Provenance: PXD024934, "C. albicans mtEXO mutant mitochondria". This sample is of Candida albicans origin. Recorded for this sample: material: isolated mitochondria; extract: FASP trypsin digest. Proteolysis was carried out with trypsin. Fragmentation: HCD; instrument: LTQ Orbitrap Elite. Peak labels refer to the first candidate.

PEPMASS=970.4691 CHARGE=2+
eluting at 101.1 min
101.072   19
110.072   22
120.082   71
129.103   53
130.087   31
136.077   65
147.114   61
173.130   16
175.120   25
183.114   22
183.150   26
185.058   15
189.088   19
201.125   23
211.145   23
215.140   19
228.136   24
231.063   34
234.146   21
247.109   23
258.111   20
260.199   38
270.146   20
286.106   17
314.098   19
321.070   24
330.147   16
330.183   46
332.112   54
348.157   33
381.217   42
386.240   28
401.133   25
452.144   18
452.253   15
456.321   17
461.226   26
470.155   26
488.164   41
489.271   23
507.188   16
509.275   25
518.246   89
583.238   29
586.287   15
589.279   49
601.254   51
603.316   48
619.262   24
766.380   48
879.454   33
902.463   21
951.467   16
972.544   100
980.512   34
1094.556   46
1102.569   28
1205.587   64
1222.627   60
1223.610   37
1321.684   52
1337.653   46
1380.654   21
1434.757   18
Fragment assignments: y1 147.114 | y2 260.199 | y4 489.271 | y5 603.316 | y6 766.380 | y8 980.512 | y9 1094.556 | y10 1222.627 | y11 1321.684 | b2 231.063 | b3 332.112 | b6 619.262 | y1-H2O 129.103 | y1-NH3 130.087 | y5-NH3 586.287 | y10-NH3 1205.587 | b3-H2O 314.098 | b4-H2O 401.133 | b5-H2O 488.164 | b6-H2O 601.254 | internal SL-CO 173.130 | internal SL-H2O 183.114 | internal TS 189.088 | internal SL 201.125 | internal TL 215.140 | internal VQ 228.136 | internal YNND 507.188 | imm. Q 101.072 | imm. Y 136.077
Peptide call: DDTSSLVQNTLYNNDIK
ID confidence: confident, 99%
Modifications: none | Molecular formula: C81H130N22O33 | Calculated mass: 1938.9171 Da | Bonds covered: 11 of 16 | Protein's organism: Candida albicans | Residues whose order the peaks leave open: S4-L6, T10-L11, N14-D15